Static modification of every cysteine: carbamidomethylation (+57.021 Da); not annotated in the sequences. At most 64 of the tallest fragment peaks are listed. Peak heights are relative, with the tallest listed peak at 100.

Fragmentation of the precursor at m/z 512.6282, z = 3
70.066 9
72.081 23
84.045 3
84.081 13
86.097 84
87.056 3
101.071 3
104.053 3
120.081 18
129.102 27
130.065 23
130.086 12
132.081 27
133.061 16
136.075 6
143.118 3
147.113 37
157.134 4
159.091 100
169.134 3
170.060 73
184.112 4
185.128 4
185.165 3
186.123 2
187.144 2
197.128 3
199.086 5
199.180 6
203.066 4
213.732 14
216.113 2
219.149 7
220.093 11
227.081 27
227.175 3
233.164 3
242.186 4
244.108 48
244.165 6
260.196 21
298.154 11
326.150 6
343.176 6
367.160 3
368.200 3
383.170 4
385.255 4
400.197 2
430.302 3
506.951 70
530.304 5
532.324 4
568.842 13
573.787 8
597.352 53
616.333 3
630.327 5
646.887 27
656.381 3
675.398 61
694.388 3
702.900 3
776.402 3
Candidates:
1. WGVGPVRPEQGILK 99%
Mods: none | Chemical formula: C71H114N20O18 | Theoretical neutral mass: 1534.8620 Da | Precursor mass error: +0.5 ppm | Explained intensity: 67% | Bonds covered: 8 of 13 | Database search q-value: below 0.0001 | From protein: 3-isopropylmalate dehydrogenase (CNAG_00450, J9VE48) | Residues: 82-95 | Organism: Cryptococcus neoformans | Precursor neutral mass: 1534.863 Da | Residues whose order the peaks leave open: P5-Q10
Matched peaks: immonium P 70.07, immonium V 72.08, immonium E-H2O 84.05, immonium K-NH3 84.08, immonium L/I 86.10, immonium Q 101.07, y1-H2O 129.10, y1-NH3 130.09, y1 147.11, immonium W 159.09, int(PV-CO) 169.13, y3++ 187.14, int(PV) 197.13, int(IL-CO) 199.18, a2 216.11, int(IL) 227.18, y2-H2O 242.19, b2 244.11, y2 260.20, b3 343.18, b7-NH3++ 368.20, b4 400.20, y4 430.30, parent-NH3+++ 506.95, y10++ 568.84, b11-NH3++ 573.79, y11++ 597.35, b12-NH3++ 630.33, y12++ 646.89, y13++ 675.40

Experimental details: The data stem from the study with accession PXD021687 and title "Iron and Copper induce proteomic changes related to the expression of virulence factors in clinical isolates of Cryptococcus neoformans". The sample was taken from Cryptococcus neoformans VNI. The sample was digested using trypsin. The data come from Q Exactive HF.